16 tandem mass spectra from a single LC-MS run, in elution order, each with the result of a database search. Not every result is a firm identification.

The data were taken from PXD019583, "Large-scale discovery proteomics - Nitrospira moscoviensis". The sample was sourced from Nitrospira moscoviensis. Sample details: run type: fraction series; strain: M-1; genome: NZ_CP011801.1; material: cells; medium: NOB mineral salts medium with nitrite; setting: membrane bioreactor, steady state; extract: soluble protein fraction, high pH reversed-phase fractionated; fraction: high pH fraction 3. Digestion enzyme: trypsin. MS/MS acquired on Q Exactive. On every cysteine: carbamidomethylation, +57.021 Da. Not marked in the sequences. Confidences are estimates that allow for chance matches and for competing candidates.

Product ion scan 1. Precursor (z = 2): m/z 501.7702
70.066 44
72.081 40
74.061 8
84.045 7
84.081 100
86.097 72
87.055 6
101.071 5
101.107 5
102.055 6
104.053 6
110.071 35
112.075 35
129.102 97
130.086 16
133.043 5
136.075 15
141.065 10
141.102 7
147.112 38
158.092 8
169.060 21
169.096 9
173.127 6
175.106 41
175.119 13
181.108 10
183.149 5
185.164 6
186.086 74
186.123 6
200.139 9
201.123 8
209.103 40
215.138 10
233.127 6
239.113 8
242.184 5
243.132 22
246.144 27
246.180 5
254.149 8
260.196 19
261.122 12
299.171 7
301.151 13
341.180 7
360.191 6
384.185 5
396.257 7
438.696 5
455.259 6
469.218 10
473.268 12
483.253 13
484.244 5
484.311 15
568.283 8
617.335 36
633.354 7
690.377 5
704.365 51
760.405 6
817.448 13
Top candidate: ANLSGANLSR (confidence 90%)
Calculated mass: 1001.5254 Da | Mass error: +0.4 ppm | Explained intensity: 26% | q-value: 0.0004 | Protein: Pentapeptide repeat protein (NITMOv2_3836, A0A0K2GGY8) | Order not fixed by the main ion series: A1-N2, G5-S9
Fragment matches: {"175.119": "y1", "617.335": "y6", "704.365": "y7", "817.448": "y8", "186.086": "b2", "299.171": "b3", "169.060": "b2-17", "158.092": "a2", "86.097": "imm. L/I", "87.055": "imm. N"}

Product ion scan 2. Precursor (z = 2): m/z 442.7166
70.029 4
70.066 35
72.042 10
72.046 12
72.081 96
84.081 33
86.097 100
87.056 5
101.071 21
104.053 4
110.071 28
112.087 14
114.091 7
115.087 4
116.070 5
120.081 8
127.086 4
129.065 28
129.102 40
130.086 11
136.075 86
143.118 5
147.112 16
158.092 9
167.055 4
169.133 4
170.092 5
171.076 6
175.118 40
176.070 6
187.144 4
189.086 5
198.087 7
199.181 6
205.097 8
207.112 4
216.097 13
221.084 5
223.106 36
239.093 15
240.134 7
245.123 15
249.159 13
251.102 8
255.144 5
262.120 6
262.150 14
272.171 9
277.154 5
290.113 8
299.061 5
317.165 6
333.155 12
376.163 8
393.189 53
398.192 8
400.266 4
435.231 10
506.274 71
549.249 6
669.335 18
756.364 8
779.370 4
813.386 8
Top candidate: AGSYLMSR (confidence 99%)
Calculated mass: 883.4222 Da | Mass error: -4.0 ppm | Explained intensity: 55% | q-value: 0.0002 | Protein: Squalene--hopene cyclase (shc, A0A0K2G895) | Order not fixed by the main ion series: none
Fragment matches: {"175.118": "y1", "262.150": "y2", "393.189": "y3", "506.274": "y4", "669.335": "y5", "756.364": "y6", "813.386": "y7", "129.065": "b2", "216.097": "b3", "158.092": "y1-17", "245.123": "y2-17", "376.163": "y3-17", "398.192": "y7-18(2+)", "198.087": "b3-18", "101.071": "a2", "223.106": "internal-SY-28", "249.159": "internal-YL-28", "251.102": "internal-SY", "277.154": "internal-YL", "86.097": "imm. L/I", "104.053": "imm. M", "112.087": "imm. R-17", "136.075": "imm. Y"}

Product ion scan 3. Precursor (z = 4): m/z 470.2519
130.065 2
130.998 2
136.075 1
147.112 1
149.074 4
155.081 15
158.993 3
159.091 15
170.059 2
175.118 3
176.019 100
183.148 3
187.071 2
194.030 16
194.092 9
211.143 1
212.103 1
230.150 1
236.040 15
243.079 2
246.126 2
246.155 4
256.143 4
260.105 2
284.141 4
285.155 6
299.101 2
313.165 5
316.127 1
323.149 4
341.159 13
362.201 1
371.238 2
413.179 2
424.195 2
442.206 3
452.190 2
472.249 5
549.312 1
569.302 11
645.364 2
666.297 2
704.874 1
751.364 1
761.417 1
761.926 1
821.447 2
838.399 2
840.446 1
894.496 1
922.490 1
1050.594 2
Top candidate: MQPIERPVETKPPEAR (confidence 90%)
Calculated mass: 1876.9829 Da | Mass error: -2.4 ppm | Explained intensity: 13% | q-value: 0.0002 | Protein: Magnesium transporter MgtE (mgtE, A0A0K2GGS2) | Order not fixed by the main ion series: M1-Q2, E5-K11, P13-E14
Fragment matches: {"175.118": "y1", "246.155": "y2", "472.249": "y4", "569.302": "y5", "285.155": "y5(2+)", "704.874": "y12(2+)", "761.417": "y13(2+)", "260.105": "b2", "243.079": "b2-17", "761.926": "y13(2+)+i"}

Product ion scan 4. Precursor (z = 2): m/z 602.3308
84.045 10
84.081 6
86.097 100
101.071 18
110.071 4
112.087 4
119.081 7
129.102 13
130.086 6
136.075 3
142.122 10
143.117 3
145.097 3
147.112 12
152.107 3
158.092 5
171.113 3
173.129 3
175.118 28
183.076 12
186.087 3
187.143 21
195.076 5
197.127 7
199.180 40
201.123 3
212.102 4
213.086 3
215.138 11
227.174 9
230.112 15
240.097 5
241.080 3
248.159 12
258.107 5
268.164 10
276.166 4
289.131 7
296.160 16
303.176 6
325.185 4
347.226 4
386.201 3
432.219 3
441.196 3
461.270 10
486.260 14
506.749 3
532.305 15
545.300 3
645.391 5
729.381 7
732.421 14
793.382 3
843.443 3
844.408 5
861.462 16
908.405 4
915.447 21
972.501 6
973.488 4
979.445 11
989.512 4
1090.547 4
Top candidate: ITQESLANVTK (confidence 99%)
Calculated mass: 1202.6507 Da | Mass error: -3.0 ppm | Explained intensity: 58% | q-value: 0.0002 | Protein: Oxygen sensor histidine kinase NreB (NITMOv2_4037, A0A0K2GHM4) | Order not fixed by the main ion series: I1-T2
Fragment matches: {"147.112": "y1", "248.159": "y2", "347.226": "y3", "461.270": "y4", "532.305": "y5", "645.391": "y6", "732.421": "y7", "861.462": "y8", "989.512": "y9", "215.138": "b2", "129.102": "y1-18", "130.086": "y1-17", "972.501": "y9-17", "486.260": "y9-18(2+)", "197.127": "b2-18", "325.185": "b3-18", "187.143": "a2", "158.092": "internal-AN-28", "173.129": "internal-SL-28", "186.087": "internal-AN", "201.123": "internal-SL", "212.102": "internal-TQ-18", "230.112": "internal-TQ", "240.097": "internal-QE-18", "258.107": "internal-QE", "386.201": "internal-SLAN", "84.045": "imm. E-18", "84.081": "imm. K-17", "86.097": "imm. L/I", "101.071": "imm. Q"}
Looks chimeric with: LIADTM(+15.99)IEQR (2+), giving y1 175.118, b2 227.174, y2 303.176, y3 432.219, y4 545.300, y6 793.382, y7 908.405, y8 979.445

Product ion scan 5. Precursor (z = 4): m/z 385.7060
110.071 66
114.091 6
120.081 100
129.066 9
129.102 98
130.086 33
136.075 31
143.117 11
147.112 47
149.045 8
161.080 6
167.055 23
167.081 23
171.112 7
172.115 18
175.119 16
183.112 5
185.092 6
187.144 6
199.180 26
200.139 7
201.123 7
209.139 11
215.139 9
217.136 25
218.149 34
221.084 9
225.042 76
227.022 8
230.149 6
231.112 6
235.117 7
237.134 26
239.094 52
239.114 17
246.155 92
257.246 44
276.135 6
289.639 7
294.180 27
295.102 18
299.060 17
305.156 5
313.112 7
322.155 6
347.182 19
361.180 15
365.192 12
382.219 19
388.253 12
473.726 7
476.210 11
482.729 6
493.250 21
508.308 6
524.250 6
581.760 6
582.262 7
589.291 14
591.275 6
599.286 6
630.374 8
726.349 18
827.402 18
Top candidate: TKEEMYKELGLAK (confidence 90%)
Calculated mass: 1538.8014 Da | Mass error: -4.2 ppm | Explained intensity: 22% | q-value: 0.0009 | Protein: Arsenate reductase (arsC, A0A0K2GC24) | Order not fixed by the main ion series: T1-K2, E3-K7, E8-L9, G10-L11
Fragment matches: {"147.112": "y1", "218.149": "y2", "388.253": "y4", "630.374": "y6", "230.149": "b2", "129.102": "y1-18", "130.086": "y1-17", "200.139": "y2-18", "201.123": "y2-17", "136.075": "imm. Y"}
Looks chimeric with: MLIDTHTHLDDAR (4+), giving y1 175.119, y2 246.155, y3 361.180, y4 476.210, y5 589.291, y6 726.349, y7 827.402

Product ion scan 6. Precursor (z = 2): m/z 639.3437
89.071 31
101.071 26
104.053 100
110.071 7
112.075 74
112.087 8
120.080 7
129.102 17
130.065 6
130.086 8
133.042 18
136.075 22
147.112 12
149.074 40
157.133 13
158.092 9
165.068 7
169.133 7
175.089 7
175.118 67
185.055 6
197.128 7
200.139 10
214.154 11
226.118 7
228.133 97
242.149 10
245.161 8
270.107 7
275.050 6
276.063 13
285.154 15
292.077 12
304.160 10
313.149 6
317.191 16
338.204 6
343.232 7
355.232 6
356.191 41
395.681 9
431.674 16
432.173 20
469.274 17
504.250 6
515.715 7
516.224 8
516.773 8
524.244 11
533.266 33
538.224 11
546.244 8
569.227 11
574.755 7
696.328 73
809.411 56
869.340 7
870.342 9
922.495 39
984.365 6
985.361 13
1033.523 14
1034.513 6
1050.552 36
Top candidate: QVQDFEQKKK (confidence 85%)
Calculated mass: 1276.6776 Da | Mass error: -3.7 ppm | Explained intensity: 29% | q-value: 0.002 | Protein: Putative Type IV pilus biogenesis protein PilN (NITMOv2_1243, A0A0K2G9M4) | Order not fixed by the main ion series: Q1-V2, D4-K9
Fragment matches: {"147.112": "y1", "922.495": "y7", "1050.552": "y8", "228.133": "b2", "356.191": "b3", "129.102": "y1-18", "130.086": "y1-17", "1033.523": "y8-17", "516.773": "y8-18(2+)", "101.071": "a1", "200.139": "a2", "533.266": "internal-FEQK", "120.080": "imm. F"}

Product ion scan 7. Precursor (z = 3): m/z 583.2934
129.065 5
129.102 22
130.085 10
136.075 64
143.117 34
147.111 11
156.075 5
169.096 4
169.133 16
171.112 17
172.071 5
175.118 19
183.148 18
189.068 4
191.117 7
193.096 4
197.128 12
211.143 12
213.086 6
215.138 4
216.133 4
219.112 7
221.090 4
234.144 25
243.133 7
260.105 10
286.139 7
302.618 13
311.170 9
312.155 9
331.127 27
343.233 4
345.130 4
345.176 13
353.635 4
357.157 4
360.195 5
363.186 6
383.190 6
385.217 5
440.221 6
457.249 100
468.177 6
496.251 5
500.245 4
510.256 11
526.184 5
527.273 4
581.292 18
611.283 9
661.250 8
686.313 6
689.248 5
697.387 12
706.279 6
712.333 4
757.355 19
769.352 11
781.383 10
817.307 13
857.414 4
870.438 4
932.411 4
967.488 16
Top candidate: AVDPVNGQPLANDPGQR (confidence 99%)
Calculated mass: 1746.8649 Da | Mass error: -3.7 ppm | Explained intensity: 37% | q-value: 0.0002 | Protein: Uncharacterized protein (NITMOv2_3924, A0A0K2GHH2) | Order not fixed by the main ion series: A1-V2, V5-Q8, N12-D13, G15-Q16
Fragment matches: {"175.118": "y1", "360.195": "y3", "457.249": "y4", "686.313": "y6", "757.355": "y7", "870.438": "y8", "967.488": "y9", "171.112": "b2", "286.139": "b3", "383.190": "b4", "781.383": "b8", "440.221": "y4-17", "143.117": "a2", "311.170": "internal-PVN", "312.155": "internal-VDP", "496.251": "internal-PVNGQ"}
Looks chimeric with: GGGCHGYQYGMAFESK (3+), giving y1 147.111, b3 172.071, y2 234.144, y3 363.186, y4 510.256, b6 526.184, y5 581.292, y6 712.333, y7 769.352, y8 932.411

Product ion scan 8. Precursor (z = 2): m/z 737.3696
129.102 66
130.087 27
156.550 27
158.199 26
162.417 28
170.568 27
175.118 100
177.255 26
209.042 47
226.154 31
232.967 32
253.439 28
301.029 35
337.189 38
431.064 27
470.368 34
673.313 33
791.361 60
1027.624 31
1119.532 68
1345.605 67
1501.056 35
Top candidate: KPEGGTLGAELMDR (confidence 90%)
Calculated mass: 1472.7293 Da | Mass error: -3.2 ppm | Explained intensity: 44% | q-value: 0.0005 | Protein: Light-independent protochlorophyllide reductase subunit B-like C-terminal domain-containing protein (NITMOv2_0362, A0A0K2G763) | Order not fixed by the main ion series: G4-L7, G8-D13
Fragment matches: {"175.118": "y1", "791.361": "y7", "1119.532": "y11", "1345.605": "y13", "673.313": "y13(2+)", "226.154": "b2", "337.189": "b3-18"}

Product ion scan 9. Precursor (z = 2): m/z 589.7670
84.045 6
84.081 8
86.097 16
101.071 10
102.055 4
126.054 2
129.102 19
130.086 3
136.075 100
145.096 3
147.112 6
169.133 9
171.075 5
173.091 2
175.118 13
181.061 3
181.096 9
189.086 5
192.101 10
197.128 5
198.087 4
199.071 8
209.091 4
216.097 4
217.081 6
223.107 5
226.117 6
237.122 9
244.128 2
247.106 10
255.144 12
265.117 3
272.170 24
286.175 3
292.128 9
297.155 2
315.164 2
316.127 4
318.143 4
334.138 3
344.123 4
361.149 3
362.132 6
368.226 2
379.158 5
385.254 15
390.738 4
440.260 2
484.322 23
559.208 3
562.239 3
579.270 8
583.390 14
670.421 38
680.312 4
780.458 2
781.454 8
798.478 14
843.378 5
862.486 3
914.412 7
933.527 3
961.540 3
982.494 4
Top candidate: YTAYTPCFR (confidence 99%)
Calculated mass: 1177.5226 Da | Mass error: -2.7 ppm | Explained intensity: 30% | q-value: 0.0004 | Protein: Serine--tRNA ligase (serS, A0A0K2GAW0) | Order not fixed by the main ion series: Y1-T2, P6-F8
Fragment matches: {"175.118": "y1", "579.270": "y4", "680.312": "y5", "843.378": "y6", "914.412": "y7", "265.117": "b2", "562.239": "y4-17", "247.106": "b2-18", "318.143": "b3-18", "237.122": "a2", "136.075": "imm. Y"}
Looks chimeric with: ESYQSVVLPR (2+), giving b2 217.081, y2 272.170, y3 385.254, y4 484.322, y5 583.390, y6 670.421, y7 798.478, y8 961.540

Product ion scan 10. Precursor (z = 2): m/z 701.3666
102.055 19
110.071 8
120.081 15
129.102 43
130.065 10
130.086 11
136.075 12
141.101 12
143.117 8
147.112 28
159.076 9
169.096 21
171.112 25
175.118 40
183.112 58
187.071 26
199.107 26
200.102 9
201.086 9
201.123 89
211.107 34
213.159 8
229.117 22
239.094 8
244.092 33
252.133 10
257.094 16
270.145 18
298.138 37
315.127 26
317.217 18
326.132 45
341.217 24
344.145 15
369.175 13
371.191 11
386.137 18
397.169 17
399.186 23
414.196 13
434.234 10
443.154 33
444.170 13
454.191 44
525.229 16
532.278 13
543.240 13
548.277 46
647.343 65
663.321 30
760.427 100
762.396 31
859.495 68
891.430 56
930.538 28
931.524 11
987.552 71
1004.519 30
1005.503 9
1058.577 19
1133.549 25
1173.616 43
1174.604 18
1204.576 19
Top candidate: EVDAGAVLVNASTR (confidence 99%)
Calculated mass: 1400.7260 Da | Mass error: -5.2 ppm | Explained intensity: 56% | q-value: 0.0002 | Protein: Gamma-glutamyl phosphate reductase (proA, A0A0K2GFW8) | Order not fixed by the main ion series: E1-V2, A11-T13
Fragment matches: {"175.118": "y1", "434.234": "y4", "548.277": "y5", "647.343": "y6", "760.427": "y7", "859.495": "y8", "930.538": "y9", "987.552": "y10", "1173.616": "y12", "229.117": "b2", "344.145": "b3", "543.240": "b6", "211.107": "b2-18", "326.132": "b3-18", "397.169": "b4-18", "454.191": "b5-18", "525.229": "b6-18", "102.055": "a1", "201.123": "a2", "143.117": "internal-AV-28", "159.076": "internal-AS", "171.112": "internal-AV", "187.071": "internal-DA", "200.102": "internal-AGA", "213.159": "internal-VL", "244.092": "internal-DAG", "315.127": "internal-DAGA", "341.217": "internal-GAVL"}
Looks chimeric with: TPAEIEVMAQASR (2+), giving b2 199.107, b3 270.145, b4 399.186, y5 532.278, y6 663.321, y8 891.430, y9 1004.519

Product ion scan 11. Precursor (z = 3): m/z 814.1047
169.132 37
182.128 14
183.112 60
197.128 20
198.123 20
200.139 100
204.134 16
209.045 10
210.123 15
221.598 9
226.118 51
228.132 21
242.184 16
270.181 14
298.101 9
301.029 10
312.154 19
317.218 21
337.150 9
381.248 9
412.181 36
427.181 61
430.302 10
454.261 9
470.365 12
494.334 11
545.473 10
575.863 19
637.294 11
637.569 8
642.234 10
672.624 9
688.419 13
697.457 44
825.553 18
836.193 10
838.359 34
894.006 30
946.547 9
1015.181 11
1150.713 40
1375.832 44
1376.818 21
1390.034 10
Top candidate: QVPVDDPQGEPQPVEKPGIILGK (confidence 90%)
Calculated mass: 2439.3009 Da | Mass error: -3.5 ppm | Explained intensity: 69% | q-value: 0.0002 | Protein: Lipoprotein-releasing system, transmembrane protein LolC (lolC, A0A0K2GDK8) | Order not fixed by the main ion series: Q1-V2, P3-D6, P7-E10, P11-Q12, P13-E15, P17-I19, G22-K23
Fragment matches: {"204.134": "y2", "317.218": "y3", "430.302": "y4", "697.457": "y7", "825.553": "y8", "1150.713": "y11", "575.863": "y11(2+)", "1375.832": "y13", "688.419": "y13(2+)", "894.006": "y17(2+)", "228.132": "b2", "210.123": "b2-18", "200.139": "a2", "169.132": "internal-VP-28", "197.128": "internal-VP", "198.123": "internal-PQ-28", "226.118": "internal-PQ", "312.154": "internal-PVD", "381.248": "internal-PGII", "412.181": "internal-PQGE", "427.181": "internal-PVDD", "494.334": "internal-PGIIL", "637.294": "internal-PQGEPQ"}

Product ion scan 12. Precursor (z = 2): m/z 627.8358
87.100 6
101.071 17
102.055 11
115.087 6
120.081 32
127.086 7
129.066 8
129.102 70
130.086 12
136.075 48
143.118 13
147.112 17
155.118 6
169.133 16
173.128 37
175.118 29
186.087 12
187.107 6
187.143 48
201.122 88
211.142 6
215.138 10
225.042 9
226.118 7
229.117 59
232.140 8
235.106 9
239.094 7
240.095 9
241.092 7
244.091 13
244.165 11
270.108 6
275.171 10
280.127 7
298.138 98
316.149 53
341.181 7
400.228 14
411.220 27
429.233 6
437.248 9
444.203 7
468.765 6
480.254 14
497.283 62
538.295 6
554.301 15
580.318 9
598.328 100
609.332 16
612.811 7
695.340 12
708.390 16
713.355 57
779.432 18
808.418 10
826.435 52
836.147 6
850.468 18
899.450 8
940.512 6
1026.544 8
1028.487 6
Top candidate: DLSIIDTPPAGR (confidence 99%)
Calculated mass: 1253.6616 Da | Mass error: -3.6 ppm | Explained intensity: 54% | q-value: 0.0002 | Protein: Transcription-repair-coupling factor (mfd, A0A0K2GJ73) | Order not fixed by the main ion series: D1-L2, P9-A10
Fragment matches: {"175.118": "y1", "232.140": "y2", "400.228": "y4", "497.283": "y5", "598.328": "y6", "713.355": "y7", "826.435": "y8", "1026.544": "y10", "229.117": "b2", "316.149": "b3", "429.233": "b4", "480.254": "y5-17", "580.318": "y6-18", "695.340": "y7-18", "298.138": "b3-18", "411.220": "b4-18", "201.122": "a2", "101.071": "internal-AG-28", "129.066": "internal-AG", "226.118": "internal-PAG"}

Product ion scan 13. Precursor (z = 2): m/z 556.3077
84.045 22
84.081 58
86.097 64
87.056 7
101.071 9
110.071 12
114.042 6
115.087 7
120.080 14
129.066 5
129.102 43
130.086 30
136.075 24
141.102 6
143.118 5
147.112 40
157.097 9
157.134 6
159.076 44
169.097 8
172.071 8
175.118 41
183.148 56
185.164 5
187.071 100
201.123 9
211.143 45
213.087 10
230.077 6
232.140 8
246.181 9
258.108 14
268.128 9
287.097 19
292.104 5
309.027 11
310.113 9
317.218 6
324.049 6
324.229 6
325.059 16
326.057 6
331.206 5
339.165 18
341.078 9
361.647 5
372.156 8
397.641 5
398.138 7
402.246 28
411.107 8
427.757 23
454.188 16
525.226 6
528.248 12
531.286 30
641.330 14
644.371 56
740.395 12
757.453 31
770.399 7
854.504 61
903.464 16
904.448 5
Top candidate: DAAPLLEAVGR (confidence 99%)
Calculated mass: 1110.6033 Da | Mass error: -2.2 ppm | Explained intensity: 58% | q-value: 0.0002 | Protein: PD-(D/E)XK endonuclease-like domain-containing protein (NITMOv2_2265, A0A0K2GCJ3) | Order not fixed by the main ion series: D1-A2
Fragment matches: {"175.118": "y1", "232.140": "y2", "331.206": "y3", "402.246": "y4", "531.286": "y5", "644.371": "y6", "757.453": "y7", "854.504": "y8", "427.757": "y8(2+)", "187.071": "b2", "258.108": "b3", "159.076": "a2", "129.102": "internal-VG-28", "141.102": "internal-AP-28", "157.097": "internal-VG", "169.097": "internal-AP", "183.148": "internal-PL-28", "211.143": "internal-PL", "324.229": "internal-PLL", "84.045": "imm. E-18", "86.097": "imm. L/I"}

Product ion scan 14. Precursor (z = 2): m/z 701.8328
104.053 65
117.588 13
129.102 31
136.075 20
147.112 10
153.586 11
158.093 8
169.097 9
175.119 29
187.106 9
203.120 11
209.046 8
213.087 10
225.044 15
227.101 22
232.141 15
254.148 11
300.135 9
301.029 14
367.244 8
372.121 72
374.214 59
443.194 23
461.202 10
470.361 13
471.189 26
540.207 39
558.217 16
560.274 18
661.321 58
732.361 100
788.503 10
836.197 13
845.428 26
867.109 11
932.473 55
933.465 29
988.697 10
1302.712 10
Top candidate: (-17.03)-QEMVSIATADAAGR (confidence 99%)
Calculated mass: 1401.6558 Da | Mass error: -3.4 ppm | Explained intensity: 66% | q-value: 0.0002 | Protein: Pyridoxamine 5'-phosphate oxidase N-terminal domain-containing protein (NITMOv2_1496, A0A0K2GBG9) | Order not fixed by the main ion series: Q1-M3, A9-D10
Fragment matches: {"175.119": "y1", "232.141": "y2", "374.214": "y4", "560.274": "y6", "661.321": "y7", "732.361": "y8", "932.473": "y10", "372.121": "b3", "471.189": "b4", "558.217": "b5", "158.093": "y1-17", "540.207": "b5-18", "213.087": "a2", "443.194": "a4", "169.097": "internal-VS-18", "187.106": "internal-VS", "104.053": "imm. M"}

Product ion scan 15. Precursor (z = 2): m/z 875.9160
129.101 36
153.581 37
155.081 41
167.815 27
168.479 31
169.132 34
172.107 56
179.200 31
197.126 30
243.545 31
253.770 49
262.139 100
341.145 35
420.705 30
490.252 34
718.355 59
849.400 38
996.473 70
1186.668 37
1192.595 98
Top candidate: QAGTSNPVFMLDEVDK (confidence 90%)
Calculated mass: 1749.8244 Da | Mass error: -3.9 ppm | Explained intensity: 58% | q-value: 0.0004 | Protein: Lon protease (lon, A0A0K2GGH6) | Order not fixed by the main ion series: Q1-N6, P7-V8, L11-D12, E13-V14, D15-K16
Fragment matches: {"262.139": "y2", "490.252": "y4", "718.355": "y6", "849.400": "y7", "996.473": "y8", "1192.595": "y10", "129.101": "y1-18", "341.145": "b4-17", "172.107": "a2"}

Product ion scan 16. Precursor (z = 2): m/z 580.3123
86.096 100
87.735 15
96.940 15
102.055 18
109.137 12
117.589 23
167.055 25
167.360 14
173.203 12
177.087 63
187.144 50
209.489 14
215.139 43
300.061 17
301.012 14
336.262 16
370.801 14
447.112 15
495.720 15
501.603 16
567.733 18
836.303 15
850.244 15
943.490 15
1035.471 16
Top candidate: TLLEAAAAELSA (confidence 60%)
Fragment matches: {"177.087": "y2", "215.139": "b2", "187.144": "a2", "86.096": "imm. L/I", "102.055": "imm. E"}